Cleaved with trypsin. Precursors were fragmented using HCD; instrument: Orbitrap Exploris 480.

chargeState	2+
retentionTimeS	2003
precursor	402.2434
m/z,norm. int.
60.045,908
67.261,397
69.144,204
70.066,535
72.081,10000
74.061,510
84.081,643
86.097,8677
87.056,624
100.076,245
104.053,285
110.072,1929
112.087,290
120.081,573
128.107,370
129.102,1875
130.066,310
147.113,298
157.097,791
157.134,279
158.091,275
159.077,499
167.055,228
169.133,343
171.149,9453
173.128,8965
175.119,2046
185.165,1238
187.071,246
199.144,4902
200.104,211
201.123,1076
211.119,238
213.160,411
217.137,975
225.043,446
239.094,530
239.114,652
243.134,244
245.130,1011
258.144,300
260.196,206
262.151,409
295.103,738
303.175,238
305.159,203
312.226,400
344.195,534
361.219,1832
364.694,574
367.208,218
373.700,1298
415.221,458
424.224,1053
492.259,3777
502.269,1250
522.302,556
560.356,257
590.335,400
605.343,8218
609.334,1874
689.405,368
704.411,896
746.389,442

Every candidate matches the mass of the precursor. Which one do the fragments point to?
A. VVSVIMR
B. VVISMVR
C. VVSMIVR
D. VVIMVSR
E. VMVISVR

(D)

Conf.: 0.99
Assigned peaks:
175.119 y1 +R
262.151 y2 +S
361.219 y3 +V
492.259 y4 +M
605.343 y5 +I
303.175 y5++
704.411 y6 +V
199.144 b2 +VV
312.226 b3 +I
158.091 y1-NH3
344.195 y3-NH3
171.149 a2
185.165 int VI-CO
213.160 int VI
217.137 int IM-CO
245.130 int IM
60.045 immonium S
72.081 immonium V
86.097 immonium L/I
104.053 immonium M
112.087 immonium R-NH3